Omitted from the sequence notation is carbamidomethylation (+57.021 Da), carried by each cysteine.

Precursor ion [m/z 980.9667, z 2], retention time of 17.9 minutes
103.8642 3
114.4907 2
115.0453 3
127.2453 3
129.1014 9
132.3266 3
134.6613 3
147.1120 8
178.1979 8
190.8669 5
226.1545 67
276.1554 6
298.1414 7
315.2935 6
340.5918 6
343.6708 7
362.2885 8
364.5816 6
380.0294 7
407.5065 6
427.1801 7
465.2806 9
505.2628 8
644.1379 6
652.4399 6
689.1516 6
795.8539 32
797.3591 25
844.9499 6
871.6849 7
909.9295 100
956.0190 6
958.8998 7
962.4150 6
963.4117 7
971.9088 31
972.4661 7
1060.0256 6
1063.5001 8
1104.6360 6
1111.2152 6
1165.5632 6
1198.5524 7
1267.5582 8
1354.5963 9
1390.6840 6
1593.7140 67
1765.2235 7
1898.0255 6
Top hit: AAPKPAASGACSVSAEETEK - probable, 90%
Modifications: only the fixed ones
Precursor error: -1.0 ppm
Matched intensity: 56%
Neutral mass: 1959.919 Da
Fragment assignments:
129.1014,y1-H2O
147.1120,y1
226.1545,internal PK
276.1554,y2
465.2806,b5
797.3591,y16++
909.9295,y18++
962.4150,y9-NH3
963.4117,y9-NH3 13C
972.4661,parent-NH3++
1267.5582,y12
1354.5963,y13
1593.7140,y16

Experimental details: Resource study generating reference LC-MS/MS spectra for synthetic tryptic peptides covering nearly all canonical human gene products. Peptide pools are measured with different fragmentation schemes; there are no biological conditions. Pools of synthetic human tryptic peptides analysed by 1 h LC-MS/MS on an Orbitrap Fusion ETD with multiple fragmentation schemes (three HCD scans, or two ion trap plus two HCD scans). Conditions of this sample: run type: standard. The technique used to fragment the peptides was HCD. No biological sample was used; the peptides were synthesised.